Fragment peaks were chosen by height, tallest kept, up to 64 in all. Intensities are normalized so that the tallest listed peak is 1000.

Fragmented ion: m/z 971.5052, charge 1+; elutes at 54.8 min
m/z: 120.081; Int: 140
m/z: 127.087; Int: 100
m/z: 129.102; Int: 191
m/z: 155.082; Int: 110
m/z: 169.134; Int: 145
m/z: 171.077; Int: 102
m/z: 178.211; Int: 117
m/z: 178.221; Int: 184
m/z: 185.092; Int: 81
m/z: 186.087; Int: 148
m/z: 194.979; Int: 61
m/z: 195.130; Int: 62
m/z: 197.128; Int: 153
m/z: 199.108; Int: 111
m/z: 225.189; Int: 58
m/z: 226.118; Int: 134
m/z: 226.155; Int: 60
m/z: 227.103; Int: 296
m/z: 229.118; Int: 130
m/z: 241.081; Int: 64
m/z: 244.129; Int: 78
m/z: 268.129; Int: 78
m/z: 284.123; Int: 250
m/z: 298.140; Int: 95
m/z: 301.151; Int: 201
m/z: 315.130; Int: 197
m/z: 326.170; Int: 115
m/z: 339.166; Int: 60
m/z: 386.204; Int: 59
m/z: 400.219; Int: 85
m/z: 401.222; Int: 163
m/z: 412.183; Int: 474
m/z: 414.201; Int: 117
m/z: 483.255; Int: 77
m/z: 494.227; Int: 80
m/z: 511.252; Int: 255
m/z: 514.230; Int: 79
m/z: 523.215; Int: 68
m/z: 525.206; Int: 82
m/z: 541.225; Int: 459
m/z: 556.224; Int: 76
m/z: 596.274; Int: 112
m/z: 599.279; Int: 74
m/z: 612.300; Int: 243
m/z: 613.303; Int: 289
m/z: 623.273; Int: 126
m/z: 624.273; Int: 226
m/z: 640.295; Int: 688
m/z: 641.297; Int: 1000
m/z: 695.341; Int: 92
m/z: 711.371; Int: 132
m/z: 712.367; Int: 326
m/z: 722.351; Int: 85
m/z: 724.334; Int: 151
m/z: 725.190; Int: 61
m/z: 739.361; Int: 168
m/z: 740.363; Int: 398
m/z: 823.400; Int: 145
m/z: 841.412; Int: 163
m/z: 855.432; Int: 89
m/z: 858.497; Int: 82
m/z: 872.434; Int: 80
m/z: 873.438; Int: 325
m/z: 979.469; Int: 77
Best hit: VPEGQEVTL (95%)
PTMs: none
Formula: C42H70N10O16
Calculated mass: 970.4971 Da
Mass error: +0.8 ppm
Explained intensity: 21%
Cleavages seen: 6 of 8
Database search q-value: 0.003
Neutral mass: 970.498 Da
Stretches of unproven order: G4-Q5, T8-L9
Annotated peaks:
- b6, 640.295
- b5, 511.252
- a6, 612.300
- b7, 739.361
- b2, 197.128
- a2, 169.134
- a7, 711.371
- b6-NH3, 623.273
- b3, 326.170
- y8, 872.434
- b5-NH3, 494.227
- a5, 483.255

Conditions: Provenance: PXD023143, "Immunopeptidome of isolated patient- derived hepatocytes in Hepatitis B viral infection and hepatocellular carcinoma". The sample derives from Homo sapiens. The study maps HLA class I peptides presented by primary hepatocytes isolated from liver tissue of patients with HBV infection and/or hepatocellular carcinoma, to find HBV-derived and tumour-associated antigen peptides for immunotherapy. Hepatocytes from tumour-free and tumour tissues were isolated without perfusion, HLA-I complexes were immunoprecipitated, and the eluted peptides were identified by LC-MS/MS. Keep in mind that nobody digested this sample with a protease before measuring it. Mass spectrometer Orbitrap Fusion Lumos, fragmentation HCD.